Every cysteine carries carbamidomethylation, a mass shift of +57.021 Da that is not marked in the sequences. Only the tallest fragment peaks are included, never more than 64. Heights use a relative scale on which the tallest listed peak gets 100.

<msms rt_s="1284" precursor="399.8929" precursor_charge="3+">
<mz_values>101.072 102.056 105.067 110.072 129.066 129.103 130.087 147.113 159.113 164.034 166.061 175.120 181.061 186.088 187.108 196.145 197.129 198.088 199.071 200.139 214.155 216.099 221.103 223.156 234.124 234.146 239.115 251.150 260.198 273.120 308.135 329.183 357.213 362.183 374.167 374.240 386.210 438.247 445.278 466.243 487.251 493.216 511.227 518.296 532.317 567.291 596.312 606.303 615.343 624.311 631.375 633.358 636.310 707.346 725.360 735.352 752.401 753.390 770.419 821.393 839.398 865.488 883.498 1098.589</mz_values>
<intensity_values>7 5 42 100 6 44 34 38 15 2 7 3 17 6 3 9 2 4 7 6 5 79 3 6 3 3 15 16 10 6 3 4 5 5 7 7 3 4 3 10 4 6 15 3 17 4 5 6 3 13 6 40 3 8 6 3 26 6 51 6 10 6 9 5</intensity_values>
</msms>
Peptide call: VSQIHTSANLK
P(correct): 99%
Modifications: none
Calculated mass: 1196.6513 Da
Mass error: +4.6 ppm
Bonds covered: 9 of 10
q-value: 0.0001
What each peak is:
y1: 147.113
y2: 260.198
y3: 374.240
y4: 445.278
y6: 633.358
y7: 770.419
y8: 883.498
y10: 1098.589
b2: 187.108
b7: 753.390
y1-H2O: 129.103
y1-NH3: 130.087
y3-NH3: 357.213
y6-H2O: 615.343
y7-H2O: 752.401
y8-H2O: 865.488
a2: 159.113
internal AN: 186.088
internal SQ-H2O: 198.088
internal SQ: 216.099
internal HT-H2O: 221.103
internal IH-CO: 223.156
internal HT: 239.115
internal IH: 251.150
internal SAN: 273.120
internal SQI: 329.183
internal TSAN: 374.167
internal SQIH: 466.243
imm. Q: 101.072
imm. H: 110.072

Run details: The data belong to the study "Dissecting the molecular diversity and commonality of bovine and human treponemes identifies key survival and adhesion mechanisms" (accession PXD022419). Sample conditions: organism: Treponema sp. T19; material: cell pellet. enzyme=trypsin. Analysis was carried out on Q Exactive.